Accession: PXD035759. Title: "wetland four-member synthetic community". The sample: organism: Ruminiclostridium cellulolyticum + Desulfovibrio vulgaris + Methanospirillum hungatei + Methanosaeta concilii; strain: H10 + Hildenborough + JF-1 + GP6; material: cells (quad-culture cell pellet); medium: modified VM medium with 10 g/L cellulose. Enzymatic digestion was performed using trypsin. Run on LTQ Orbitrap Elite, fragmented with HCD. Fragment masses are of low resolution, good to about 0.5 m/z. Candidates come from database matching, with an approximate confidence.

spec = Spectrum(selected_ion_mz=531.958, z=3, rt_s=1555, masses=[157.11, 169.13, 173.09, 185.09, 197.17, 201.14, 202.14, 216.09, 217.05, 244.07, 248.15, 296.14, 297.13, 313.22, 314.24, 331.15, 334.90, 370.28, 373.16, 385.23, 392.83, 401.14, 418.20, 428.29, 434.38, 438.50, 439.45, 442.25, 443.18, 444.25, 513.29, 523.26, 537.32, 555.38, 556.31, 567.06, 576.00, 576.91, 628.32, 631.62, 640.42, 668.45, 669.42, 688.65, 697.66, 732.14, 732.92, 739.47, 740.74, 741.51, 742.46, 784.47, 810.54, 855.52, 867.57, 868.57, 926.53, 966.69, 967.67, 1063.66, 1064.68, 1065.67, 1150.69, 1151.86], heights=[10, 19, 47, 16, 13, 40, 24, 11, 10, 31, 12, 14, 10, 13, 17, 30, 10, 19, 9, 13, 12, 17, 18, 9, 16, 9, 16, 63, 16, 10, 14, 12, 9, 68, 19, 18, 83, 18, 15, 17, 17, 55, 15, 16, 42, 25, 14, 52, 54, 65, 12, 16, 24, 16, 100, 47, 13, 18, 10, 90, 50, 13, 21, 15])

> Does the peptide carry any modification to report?
Modifications to report: none.

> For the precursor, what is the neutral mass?
M = (m/z − 1.00728) × 3 = 1592.852 Da.

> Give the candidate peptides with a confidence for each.
ISNESPVGAALIGHTK (99%)

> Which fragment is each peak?
y2+	248.15
y3+	385.23
y4+	442.25
y5+	555.38
y6+	668.45
y6++	334.90
y7+	739.47
y7++	370.28
y8+	810.54
y9+	867.57
y9++	434.38
y10+	966.69
y11+	1063.66
y12+	1150.69
y12++	576.00
y13++	640.42
y14++	697.66
y15++	740.74
b2+	201.14
b6+	628.32
b8+	784.47
b8++	392.83
b9+	855.52
b9++	428.29
b10+	926.53
y5-H2O+	537.32
b5-H2O+	513.29
a2+	173.09
y4+ isotope	443.18
y5+ isotope	556.31
y6+ isotope	669.42
y9+ isotope	868.57
y10+ isotope	967.67
y11+ isotope	1064.68
y12+ isotope	1151.86

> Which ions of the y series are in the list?
y2, y3, y4, y5, y6, y7, y8, y9, y10, y11, y12, y13, y14 and y15.

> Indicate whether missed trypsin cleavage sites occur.
The peptide contains none.